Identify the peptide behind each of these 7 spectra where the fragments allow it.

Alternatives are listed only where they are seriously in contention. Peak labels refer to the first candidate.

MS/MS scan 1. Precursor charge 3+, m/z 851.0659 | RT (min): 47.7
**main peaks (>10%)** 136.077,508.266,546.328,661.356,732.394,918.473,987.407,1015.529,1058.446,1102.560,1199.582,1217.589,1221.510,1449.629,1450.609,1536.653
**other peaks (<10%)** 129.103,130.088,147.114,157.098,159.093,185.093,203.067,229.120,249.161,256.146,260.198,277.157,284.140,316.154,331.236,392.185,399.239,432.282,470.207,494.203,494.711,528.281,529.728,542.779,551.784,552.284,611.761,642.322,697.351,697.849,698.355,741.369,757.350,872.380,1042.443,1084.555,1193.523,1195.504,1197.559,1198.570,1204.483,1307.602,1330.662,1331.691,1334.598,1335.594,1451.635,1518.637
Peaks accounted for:
| m/z | ion |
|---|---|
| 147.114 | y1 +K |
| 260.198 | y2 +L |
| 331.236 | y3 +A |
| 432.282 | y4 +T |
| 546.328 | y5 +N |
| 661.356 | y6 +D |
| 732.394 | y7 +A |
| 918.473 | y8 +W |
| 1015.529 | y9 +P |
| 508.266 | y9^2 |
| 1102.560 | y10 +S |
| 551.784 | y10^2 |
| 1217.589 | y11 +N[Deamidated] |
| 1330.662 | y12 +L |
| 399.239 | b3 +RLE |
| 528.281 | b4 +E |
| 642.322 | b5 +N |
| 757.350 | b6 +D |
| 872.380 | b7 +D |
| 987.407 | b8 +D |
| 494.203 | b8^2 |
| 1058.446 | b9 +A |
| 529.728 | b9^2 |
| 1221.510 | b10 +Y |
| 1334.598 | b11 +L |
| 1449.629 | b12 +N[Deamidated] |
| 1536.653 | b13 +S |
| 129.103 | y1-18 |
| 130.088 | y1-17 |
| 1084.555 | y10-18 |
| 542.779 | y10-18^2 |
| 1199.582 | y11-18 |
| 1204.483 | b10-17 |
| 1518.637 | b13-18 |
| 157.098 | internal SP-28 |
| 185.093 | internal SP |
| 203.067 | internal N[Deamidated]S |
| 229.120 | internal LN[Deamidated] |
| 249.161 | internal YL-28 |
| 256.146 | internal PW-28 |
| 277.157 | internal YL |
| 284.140 | internal PW |
| 316.154 | internal LN[Deamidated]S |
| 392.185 | internal YLN[Deamidated] |
| 470.207 | internal PWAD |
| 136.077 | imm Y |
| 159.093 | imm W |
| 552.284 | y10^2+i |
Matches:
* RLEENDDDAYLN[Deamidated]SPWADNTALK, 99%
Monoisotopic mass: 2550.1510 Da | Neutral mass: 2550.176 Da

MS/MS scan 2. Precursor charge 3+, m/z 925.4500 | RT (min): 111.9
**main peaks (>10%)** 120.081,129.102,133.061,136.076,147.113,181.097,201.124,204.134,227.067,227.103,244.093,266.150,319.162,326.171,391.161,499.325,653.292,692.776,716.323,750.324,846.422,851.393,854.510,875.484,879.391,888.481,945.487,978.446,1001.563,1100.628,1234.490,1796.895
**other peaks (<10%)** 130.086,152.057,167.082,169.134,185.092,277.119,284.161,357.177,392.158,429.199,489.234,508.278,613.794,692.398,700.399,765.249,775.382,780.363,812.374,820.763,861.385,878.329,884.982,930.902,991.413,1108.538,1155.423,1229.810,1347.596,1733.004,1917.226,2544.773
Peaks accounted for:
| m/z | ion |
|---|---|
| 147.113 | y1 +K |
| 204.134 | y2 +G |
| 319.162 | y3 +D |
| 775.382 | y7 |
| 846.422 | y8 +A |
| 945.487 | y9 +V |
| 244.093 | b2 +DQ |
| 391.161 | b3 +F |
| 716.323 | b6 +PEV |
| 879.391 | b7 +Y |
| 129.102 | y1-18 |
| 130.086 | y1-17 |
| 227.067 | b2-17 |
| 861.385 | b7-18 |
| 851.393 | a7 |
| 326.171 | internal PEV |
| 429.199 | internal ADIE |
| 489.234 | internal PEVY |
| 120.081 | imm F |
| 136.076 | imm Y |
Matches:
* DQFPEVYVPTVFENYVADIEVDGK via the M+1 peak, 90%
Monoisotopic mass: 2772.3170 Da | Neutral mass: 2773.328 Da (M+1 peak)

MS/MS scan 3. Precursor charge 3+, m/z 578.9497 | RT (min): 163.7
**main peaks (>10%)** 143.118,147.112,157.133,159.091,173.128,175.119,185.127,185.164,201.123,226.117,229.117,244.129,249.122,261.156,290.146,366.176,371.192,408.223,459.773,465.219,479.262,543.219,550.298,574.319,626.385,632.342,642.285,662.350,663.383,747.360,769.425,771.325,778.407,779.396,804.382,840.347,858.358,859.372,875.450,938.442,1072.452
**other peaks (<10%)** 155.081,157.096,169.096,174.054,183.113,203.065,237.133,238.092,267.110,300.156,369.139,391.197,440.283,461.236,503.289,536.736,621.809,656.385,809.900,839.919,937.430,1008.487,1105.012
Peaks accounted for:
| m/z | ion |
|---|---|
| 147.112 | y1 +K |
| 261.156 | y2 +N |
| 408.223 | y3 +F |
| 479.262 | y4 +A |
| 550.298 | y5 +A |
| 663.383 | y6 +I |
| 778.407 | y7 +D |
| 543.219 | b4 |
| 642.285 | b5 +V |
| 771.325 | b6 +Q[Deamidated] |
| 858.358 | b7 +S |
| 1072.452 | b9 +VD |
| 536.736 | b9^2 |
| 244.129 | y2-17 |
| 391.197 | y3-17 |
| 840.347 | b7-18 |
| 249.122 | a2 |
| 157.133 | internal IA-28 |
| 185.127 | internal IA |
| 201.123 | internal VQ[Deamidated]-28 |
| 229.117 | internal VQ[Deamidated] |
| 237.133 | internal HV |
| 267.110 | internal EH |
| 300.156 | internal DIA |
| 366.176 | internal EHV |
| 371.192 | internal DIAA |
Matches:
* FEEHVQ[Deamidated]SVDIAAFNK, 99%
Monoisotopic mass: 1733.8261 Da | Neutral mass: 1733.827 Da

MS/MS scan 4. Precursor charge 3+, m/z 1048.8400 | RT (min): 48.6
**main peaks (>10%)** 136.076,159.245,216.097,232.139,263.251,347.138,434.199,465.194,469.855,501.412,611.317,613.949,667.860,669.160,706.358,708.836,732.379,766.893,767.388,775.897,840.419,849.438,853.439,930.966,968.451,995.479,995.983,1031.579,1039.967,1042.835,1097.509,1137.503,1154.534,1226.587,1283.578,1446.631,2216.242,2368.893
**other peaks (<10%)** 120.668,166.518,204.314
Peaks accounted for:
| m/z | ion |
|---|---|
| 853.439 | y7 |
| 968.451 | y8 +D |
| 1097.509 | y9 +E |
| 1154.534 | y10 +G |
| 1283.578 | y11 +E |
| 1446.631 | y12 +Y |
| 611.317 | b11^2 |
| 667.860 | b12^2 +I |
| 732.379 | b13^2 +E |
| 775.897 | b14^2 +S |
| 849.438 | b15^2 +F |
| 930.966 | b16^2 +Y |
| 995.479 | b17^2 +E |
| 1137.503 | y10-17 |
| 766.893 | b14-18^2 |
| 767.388 | b14-17^2 |
| 840.419 | b15-18^2 |
| 1042.835 | prec-17^3 |
| 216.097 | internal SQ |
| 465.194 | internal FSET |
| 136.076 | imm Y |
| 995.983 | b17^2+i |
Matches:
* ALSSQHQARIEIESFYEGEDFSETLTR via the M+1 peak, 90%
Monoisotopic mass: 3142.4843 Da | Neutral mass: 3143.498 Da (M+1 peak)

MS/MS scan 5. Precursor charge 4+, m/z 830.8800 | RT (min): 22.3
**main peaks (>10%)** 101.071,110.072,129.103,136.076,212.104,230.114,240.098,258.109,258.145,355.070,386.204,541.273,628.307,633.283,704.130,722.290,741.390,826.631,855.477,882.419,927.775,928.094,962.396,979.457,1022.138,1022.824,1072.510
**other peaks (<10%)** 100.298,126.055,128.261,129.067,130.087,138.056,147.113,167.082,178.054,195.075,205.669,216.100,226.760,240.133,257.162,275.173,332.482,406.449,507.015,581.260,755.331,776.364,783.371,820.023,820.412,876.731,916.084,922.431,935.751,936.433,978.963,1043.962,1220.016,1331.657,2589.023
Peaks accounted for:
| m/z | ion |
|---|---|
| 147.113 | y1 +K |
| 275.173 | y2 +Q |
| 541.273 | y4 +HE |
| 628.307 | y5 +S |
| 741.390 | y6 +L |
| 979.457 | y17^2 |
| 1072.510 | y19^2 +GE |
| 258.109 | b2 +QE |
| 129.103 | y1-18 |
| 130.087 | y1-17 |
| 257.162 | y2-18 |
| 258.145 | y2-17 |
| 386.204 | y3-18 |
| 240.098 | b2-18 |
| 101.071 | a1 |
| 230.114 | a2 |
| 826.631 | prec-17^4 |
| 110.072 | imm H |
Matches:
* QEPWHGENAKGESGQSTN[Deamidated]REQDLLSHEQK, 35%
* QEPWHGENAKGESGQSTNREQ[Deamidated]DLLSHEQK, 30%
* QEPWHGENAKGESGQ[Deamidated]STNREQDLLSHEQK, 25%
The doubt is over which residue is modified.
Neutral mass: 3319.491 Da

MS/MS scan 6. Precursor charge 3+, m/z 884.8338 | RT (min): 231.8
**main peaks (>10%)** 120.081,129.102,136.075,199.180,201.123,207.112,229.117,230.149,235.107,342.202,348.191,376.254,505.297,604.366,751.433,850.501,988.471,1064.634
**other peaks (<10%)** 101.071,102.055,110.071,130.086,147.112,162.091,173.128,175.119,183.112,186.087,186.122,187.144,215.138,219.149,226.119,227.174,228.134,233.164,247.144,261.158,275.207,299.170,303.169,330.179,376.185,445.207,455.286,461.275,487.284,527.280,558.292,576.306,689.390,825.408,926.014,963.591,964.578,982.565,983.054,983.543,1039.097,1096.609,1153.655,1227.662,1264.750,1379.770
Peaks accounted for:
| m/z | ion |
|---|---|
| 147.112 | y1 +K |
| 275.207 | y2 +K |
| 376.254 | y3 +T |
| 505.297 | y4 +E |
| 604.366 | y5 +V |
| 751.433 | y6 +F |
| 850.501 | y7 +V |
| 963.591 | y8 +L |
| 1064.634 | y9 +T |
| 1264.750 | y11 +SL |
| 1379.770 | y12 +D |
| 926.014 | y17^2 |
| 1039.097 | y19^2 +LL |
| 1096.609 | y20^2 +D |
| 235.107 | b2 +SF |
| 348.191 | b3 +L |
| 461.275 | b4 +L |
| 576.306 | b5 +D |
| 689.390 | b6 +L |
| 129.102 | y1-18 |
| 130.086 | y1-17 |
| 487.284 | y4-18 |
| 330.179 | b3-18 |
| 558.292 | b5-18 |
| 207.112 | a2 |
| 173.128 | internal SL-28 |
| 183.112 | internal SL-18 |
| 186.087 | internal NA |
| 186.122 | internal GK |
| 187.144 | internal LT-28 |
| 199.180 | internal LL-28 |
| 201.123 | internal SL |
| 215.138 | internal LT |
| 219.149 | internal VF-28 |
| 227.174 | internal LL |
| 228.134 | internal LN |
| 229.117 | internal LD |
| 230.149 | internal TK |
| 233.164 | internal FL-28 |
| 247.144 | internal VF |
| 261.158 | internal FL |
| 299.170 | internal LNA |
| 342.202 | internal LLD |
| 376.185 | internal FVE |
| 455.286 | internal LLDL |
| 102.055 | imm E |
| 120.081 | imm F |
Matches:
* SFLLDLLNATGKDSLTLVFVETKK, 99%
Monoisotopic mass: 2651.4786 Da | Neutral mass: 2651.480 Da

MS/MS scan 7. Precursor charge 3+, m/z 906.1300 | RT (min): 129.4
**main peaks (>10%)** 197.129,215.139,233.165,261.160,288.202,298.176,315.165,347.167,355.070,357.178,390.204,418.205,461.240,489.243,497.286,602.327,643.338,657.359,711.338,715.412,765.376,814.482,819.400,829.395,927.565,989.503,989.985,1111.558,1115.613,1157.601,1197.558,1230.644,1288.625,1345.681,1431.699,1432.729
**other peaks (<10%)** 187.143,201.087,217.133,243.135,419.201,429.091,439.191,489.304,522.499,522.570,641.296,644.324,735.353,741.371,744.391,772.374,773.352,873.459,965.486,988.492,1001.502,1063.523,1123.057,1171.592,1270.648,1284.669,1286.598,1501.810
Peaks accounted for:
| m/z | ion |
|---|---|
| 347.167 | y3 +GDR |
| 418.205 | y4 +A |
| 489.243 | y5 +A |
| 602.327 | y6 +L |
| 715.412 | y7 +I |
| 814.482 | y8 +V |
| 927.565 | y9 +L |
| 1115.613 | y11 +GM |
| 1230.644 | y12 +D |
| 1345.681 | y13 +N[Deamidated] |
| 1432.729 | y14 +S |
| 261.160 | b2 +FL |
| 390.204 | b3 +E |
| 461.240 | b4 +A |
| 657.359 | b6 +PV |
| 744.391 | b7 +S |
| 1171.592 | b11 |
| 1284.669 | b12 +L |
| 233.165 | a2 |
| 197.129 | internal PV |
| 201.087 | internal EA |
| 215.139 | internal LE-28 |
| 243.135 | internal LE |
Matches:
* FLEAPVSGNQQLSN[Deamidated]DGMLVILAAGDR, 90%
* FLEAPVSGNQQLSNDGMLVILAAGDR via the M+1 peak, 10%
Deamidation and a 13C precursor both add about 1 Da.
Monoisotopic mass: 2715.3538 Da | Neutral mass: 2715.368 Da

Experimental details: Organism: Homo sapiens. enzyme=trypsin. The method of fragmentation was HCD.